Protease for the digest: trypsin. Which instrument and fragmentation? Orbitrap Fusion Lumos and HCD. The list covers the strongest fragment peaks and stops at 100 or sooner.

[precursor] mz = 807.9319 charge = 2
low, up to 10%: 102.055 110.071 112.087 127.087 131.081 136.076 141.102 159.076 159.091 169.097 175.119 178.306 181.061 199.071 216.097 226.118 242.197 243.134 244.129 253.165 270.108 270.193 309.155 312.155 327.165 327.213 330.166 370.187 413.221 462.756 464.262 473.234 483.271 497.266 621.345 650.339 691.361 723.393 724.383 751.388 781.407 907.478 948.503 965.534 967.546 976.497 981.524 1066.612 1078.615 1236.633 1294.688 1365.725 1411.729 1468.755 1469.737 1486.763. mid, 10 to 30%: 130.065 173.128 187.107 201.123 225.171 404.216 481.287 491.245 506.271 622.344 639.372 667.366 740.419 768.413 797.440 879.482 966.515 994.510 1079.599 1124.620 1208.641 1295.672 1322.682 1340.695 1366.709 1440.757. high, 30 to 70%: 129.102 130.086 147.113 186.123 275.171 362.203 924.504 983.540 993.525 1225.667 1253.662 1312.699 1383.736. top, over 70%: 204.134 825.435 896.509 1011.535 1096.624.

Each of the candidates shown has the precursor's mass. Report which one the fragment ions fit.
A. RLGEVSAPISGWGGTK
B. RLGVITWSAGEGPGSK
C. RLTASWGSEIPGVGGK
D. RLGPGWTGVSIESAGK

D.

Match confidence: confident, 99%
Fragment assignments: 102.06 [imm. E], 112.09 [imm. R-NH3], 129.10 [y1-H2O], 130.09 [y1-NH3], 131.08 [internal TG-CO], 147.11 [y1], 159.08 [internal TG], 159.09 [imm. W], 173.13 [internal SI-CO], 186.12 [y2-H2O], 187.11 [y2-NH3], 201.12 [internal SI], 204.13 [y2], 216.10 [internal SAG], 226.12 [internal GVS-H2O], 242.20 [a2], 243.13 [internal IE], 244.13 [internal GVS], 253.17 [b2-NH3], 270.19 [b2], 275.17 [y3], 312.16 [internal SIE-H2O], 327.21 [b3], 330.17 [internal SIE], 362.20 [y4], 404.22 [b8-H2O++], 413.22 [b8++], 462.76 [b9++], 464.26 [b5-NH3], 473.23 [y5-H2O], 481.29 [b5], 491.25 [y5], 497.27 [b10-H2O++], 506.27 [b10++], 639.37 [a6], 650.34 [b6-NH3], 667.37 [b6], 691.36 [y7], 740.42 [a7], 751.39 [b7-NH3], 768.41 [b7], 797.44 [a8], 825.44 [b8], 896.51 [a9], 907.48 [b9-NH3], 924.50 [b9], 948.50 [y10], 983.54 [a10], 993.53 [b10-H2O], 994.51 [b10-NH3], 1011.54 [b10], 1096.62 [a11], 1124.62 [b11], 1225.67 [a12], 1236.63 [b12-NH3], 1253.66 [b12], 1312.70 [a13], 1322.68 [b13-H2O], 1340.70 [b13], 1383.74 [a14], 1411.73 [b14], 1440.76 [y15-H2O], 1468.76 [b15]